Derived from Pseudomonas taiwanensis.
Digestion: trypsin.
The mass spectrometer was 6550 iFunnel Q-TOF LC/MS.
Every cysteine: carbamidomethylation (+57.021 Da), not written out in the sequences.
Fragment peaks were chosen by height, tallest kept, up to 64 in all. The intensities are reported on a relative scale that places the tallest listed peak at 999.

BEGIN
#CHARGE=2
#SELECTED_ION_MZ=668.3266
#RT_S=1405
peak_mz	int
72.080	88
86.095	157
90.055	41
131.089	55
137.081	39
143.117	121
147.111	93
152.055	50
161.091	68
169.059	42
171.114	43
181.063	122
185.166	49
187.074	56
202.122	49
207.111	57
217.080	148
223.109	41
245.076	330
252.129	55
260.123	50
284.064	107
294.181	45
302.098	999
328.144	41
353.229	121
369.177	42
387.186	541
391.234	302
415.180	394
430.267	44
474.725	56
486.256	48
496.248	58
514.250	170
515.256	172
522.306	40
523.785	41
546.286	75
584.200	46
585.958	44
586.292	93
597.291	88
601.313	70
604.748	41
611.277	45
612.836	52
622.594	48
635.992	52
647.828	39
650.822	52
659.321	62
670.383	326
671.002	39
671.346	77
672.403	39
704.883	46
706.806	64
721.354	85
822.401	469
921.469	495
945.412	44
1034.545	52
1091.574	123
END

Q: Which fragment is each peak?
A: 147.111 [y1], 294.181 [y2], 391.234 [y3], 721.354 [y6], 822.401 [y7], 921.469 [y8], 1034.545 [y9], 1091.574 [y10], 546.286 [y10++], 245.076 [b2], 302.098 [b3], 415.180 [b4], 514.250 [b5], 945.412 [b9], 496.248 [b5-H2O], 597.291 [b6-H2O], 217.080 [a2], 387.186 [a4], 486.256 [a5], 659.321 [precursor-H2O++], 143.117 [int GL-CO], 171.114 [int GL], 72.080 [imm V], 86.095 [imm L/I]

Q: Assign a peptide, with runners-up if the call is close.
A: DEGLVTSNEPFK, 0.90

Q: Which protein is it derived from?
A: Leucine--tRNA ligase (leuS, A0A7L9GKU2), residues 557 to 568.

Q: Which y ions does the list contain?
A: y1, y2, y3, y6, y7, y8, y9 and y10.

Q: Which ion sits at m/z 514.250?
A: At m/z 514.250: b5, corresponding to the first 5 residues (DEGLV), charge 1+.

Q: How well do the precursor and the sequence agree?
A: With a calculated m/z of 668.3250, the error comes to +2.4 ppm.